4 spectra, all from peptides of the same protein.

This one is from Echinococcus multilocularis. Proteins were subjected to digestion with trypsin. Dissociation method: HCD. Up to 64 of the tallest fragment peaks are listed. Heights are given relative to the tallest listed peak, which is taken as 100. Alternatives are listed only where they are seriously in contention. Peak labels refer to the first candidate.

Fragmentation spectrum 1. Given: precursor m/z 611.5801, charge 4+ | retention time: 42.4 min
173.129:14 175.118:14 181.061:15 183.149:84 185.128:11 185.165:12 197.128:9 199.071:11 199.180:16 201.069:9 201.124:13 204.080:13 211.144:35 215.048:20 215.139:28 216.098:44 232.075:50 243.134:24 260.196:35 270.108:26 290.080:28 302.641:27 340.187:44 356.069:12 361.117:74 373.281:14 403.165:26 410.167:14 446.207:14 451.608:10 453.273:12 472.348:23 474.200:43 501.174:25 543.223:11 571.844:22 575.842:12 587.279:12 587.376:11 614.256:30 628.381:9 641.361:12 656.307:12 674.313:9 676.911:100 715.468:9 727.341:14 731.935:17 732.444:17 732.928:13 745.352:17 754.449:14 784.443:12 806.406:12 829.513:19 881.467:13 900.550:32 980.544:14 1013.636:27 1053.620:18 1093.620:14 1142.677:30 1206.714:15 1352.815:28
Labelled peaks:
y2 +LK	260.196
y3 +L	373.281
y4 +V	472.348
y5 +D	587.376
y6 +K	715.468
y7 +N	829.513
y8 +A	900.550
y9 +L	1013.636
y10 +E	1142.677
y10²⁺	571.844
y11²⁺ +I	628.381
y12 +P	1352.815
y12²⁺	676.911
y12³⁺	451.608
b2 +AC[Carbamidomethyl]	232.075
b3 +E	361.117
b4 +I	474.200
b5 +I	587.279
b6 +S	674.313
b7 +A	745.352
y13-H2O²⁺	731.935
b6-H2O	656.307
b7-H2O	727.341
a2	204.080
a4	446.207
internal IS-CO	173.129
internal PI-CO	183.149
internal LA	185.128
internal IS	201.124
internal PI	211.144
internal EI-CO	215.139
internal SQ	216.098
internal EI	243.134
internal C[Carbamidomethyl]E	290.080
internal PIE	340.187
internal C[Carbamidomethyl]EI	403.165
internal PIEL	453.273
Peptide call: AC[Carbamidomethyl]EIISAMSQPIELANKDVLLK - secure, 99%

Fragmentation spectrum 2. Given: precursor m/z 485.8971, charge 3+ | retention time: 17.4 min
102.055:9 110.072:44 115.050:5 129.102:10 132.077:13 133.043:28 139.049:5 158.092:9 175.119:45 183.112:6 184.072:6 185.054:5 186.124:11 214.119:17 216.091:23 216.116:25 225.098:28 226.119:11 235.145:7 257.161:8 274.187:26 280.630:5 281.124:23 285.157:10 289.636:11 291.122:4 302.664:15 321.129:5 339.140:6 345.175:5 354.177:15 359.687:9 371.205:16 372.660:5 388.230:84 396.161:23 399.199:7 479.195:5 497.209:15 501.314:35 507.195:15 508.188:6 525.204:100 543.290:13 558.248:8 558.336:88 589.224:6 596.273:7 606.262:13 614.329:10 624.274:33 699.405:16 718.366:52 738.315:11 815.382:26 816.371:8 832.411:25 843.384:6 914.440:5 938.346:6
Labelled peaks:
y1 +R	175.119
y2 +V	274.187
y3 +N	388.230
y4 +I	501.314
y5 +G	558.336
y6 +C[Carbamidomethyl]	718.366
y6²⁺	359.687
y7 +N	832.411
b2 +HS	225.098
b3 +N	339.140
b4 +G	396.161
b5 +E	525.204
b6 +V	624.274
b7 +N	738.315
y1-NH3	158.092
y2-NH3	257.161
y3-NH3	371.205
y7-NH3	815.382
b3-H2O	321.129
b5-H2O	507.195
b6-H2O	606.262
b9-NH3	938.346
a5	497.209
internal VN-CO	186.124
internal VN	214.119
internal GIN	285.157
imm(E)	102.055
imm(H)	110.072
imm(C(cam))	133.043
Peptide call: HSNGEVNC[Carbamidomethyl]GINVR - secure, 99%

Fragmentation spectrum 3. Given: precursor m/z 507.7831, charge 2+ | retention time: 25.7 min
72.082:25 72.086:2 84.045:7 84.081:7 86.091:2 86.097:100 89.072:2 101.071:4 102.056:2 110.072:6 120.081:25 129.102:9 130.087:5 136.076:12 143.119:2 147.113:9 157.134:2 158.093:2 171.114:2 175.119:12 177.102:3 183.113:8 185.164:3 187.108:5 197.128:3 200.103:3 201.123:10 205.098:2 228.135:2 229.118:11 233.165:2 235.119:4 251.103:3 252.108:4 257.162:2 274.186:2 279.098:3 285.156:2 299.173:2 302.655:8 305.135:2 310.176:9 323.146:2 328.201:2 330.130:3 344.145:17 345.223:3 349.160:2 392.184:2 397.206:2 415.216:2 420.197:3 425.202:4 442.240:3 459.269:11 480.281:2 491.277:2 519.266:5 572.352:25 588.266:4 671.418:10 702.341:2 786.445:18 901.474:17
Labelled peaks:
y1 +R	175.119
y2 +V	274.186
y3 +A	345.223
y4 +N	459.269
y5 +I	572.352
y6 +V	671.418
y7 +D	786.445
y8 +D	901.474
b2 +ID	229.118
b3 +D	344.145
y1-NH3	158.093
y2-NH3	257.162
y3-NH3	328.201
y4-NH3	442.240
b4-H2O	425.202
a2	201.123
internal AV-CO	143.119
internal AV	171.114
internal IN	228.135
internal NAV	285.156
internal INA	299.173
internal DDV	330.130
imm(V)	72.082
imm(L/I)	86.097
Peptide call: IDDVINAVR - secure, 99%

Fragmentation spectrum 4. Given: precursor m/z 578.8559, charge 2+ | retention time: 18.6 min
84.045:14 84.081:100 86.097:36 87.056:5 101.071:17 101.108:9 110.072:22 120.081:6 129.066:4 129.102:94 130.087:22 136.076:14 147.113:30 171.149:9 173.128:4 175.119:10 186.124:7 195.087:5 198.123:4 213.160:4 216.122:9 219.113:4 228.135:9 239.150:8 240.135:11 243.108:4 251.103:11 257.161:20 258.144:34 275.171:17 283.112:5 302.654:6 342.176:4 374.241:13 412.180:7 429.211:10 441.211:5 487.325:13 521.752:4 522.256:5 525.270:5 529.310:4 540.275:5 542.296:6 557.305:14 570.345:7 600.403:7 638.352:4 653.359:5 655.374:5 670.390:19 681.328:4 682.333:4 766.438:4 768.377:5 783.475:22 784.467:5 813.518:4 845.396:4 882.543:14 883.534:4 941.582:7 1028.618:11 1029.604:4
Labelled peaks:
y1 +K	147.113
y2 +Q	275.171
y3 +V	374.241
y4 +L	487.325
y5 +I	600.403
y7 +NV	813.518
y9 +GA	941.582
y10 +S	1028.618
b6	557.305
b7 +I	670.390
b8 +L	783.475
b9 +V	882.543
y1-H2O	129.102
y1-NH3	130.087
y2-H2O	257.161
y2-NH3	258.144
b2-H2O	198.123
b5-NH3	441.211
b6-NH3	540.275
b7-NH3	653.359
b8-NH3	766.438
a1	101.108
a6	529.310
p-NH3²⁺	570.345
internal GAN	243.108
internal GANV	342.176
imm(Q-NH3)	84.045
imm(K-NH3)	84.081
imm(L/I)	86.097
imm(N)	87.056
imm(Q)	101.071
Peptide call: KSGANVILVQK - secure, 99%

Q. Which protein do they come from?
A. T-complex protein 1 subunit delta (EmuJ_000909400, A0A068YGI4).

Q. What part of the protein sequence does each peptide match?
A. ACEIISAMSQPIELANKDVLLK (132-153), KSGANVILVQK (281-291), HSNGEVNCGINVR (472-484), IDDVINAVR (520-528).

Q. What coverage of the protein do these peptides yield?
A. Sequence coverage is 10% (55 of 529 residues).